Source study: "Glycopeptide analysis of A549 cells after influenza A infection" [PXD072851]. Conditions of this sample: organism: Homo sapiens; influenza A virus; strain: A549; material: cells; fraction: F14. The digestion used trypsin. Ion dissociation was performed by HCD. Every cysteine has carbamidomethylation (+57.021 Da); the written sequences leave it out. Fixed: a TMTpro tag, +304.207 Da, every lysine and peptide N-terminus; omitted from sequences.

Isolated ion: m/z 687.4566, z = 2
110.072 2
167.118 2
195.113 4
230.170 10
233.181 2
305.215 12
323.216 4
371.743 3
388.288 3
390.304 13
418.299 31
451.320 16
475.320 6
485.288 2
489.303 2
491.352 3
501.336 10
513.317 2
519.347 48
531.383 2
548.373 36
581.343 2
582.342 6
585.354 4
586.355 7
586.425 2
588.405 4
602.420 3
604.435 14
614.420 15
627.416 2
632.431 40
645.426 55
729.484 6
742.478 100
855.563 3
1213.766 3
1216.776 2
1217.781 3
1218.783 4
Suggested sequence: LTLPPPK (confident, 99%)
PTMs: only the fixed ones
Molecular formula: C53[13C]14H114N10[15N]4O15
Monoisotopic mass: 1372.8939 Da
Precursor mass error: +3.4 ppm
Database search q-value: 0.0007
Protein match: Large ribosomal subunit protein mL51 (MRPL51, Q4U2R6)
Protein positions: 36-42
Observed mass: 1372.899 Da
Order not shown by the fragments: none
Fragment ions:
167.118	int PP-CO
195.113	int PP
305.215	intact tag
371.743	y4++
390.304	a1+
418.299	b1+
451.320	y1+
491.352	a2+
501.336	b2-H2O+
519.347	b2+
548.373	y2+
604.435	a3+
614.420	b3-H2O+
627.416	y3-H2O+
632.431	b3+
645.426	y3+
729.484	b4+
742.478	y4+
855.563	y5+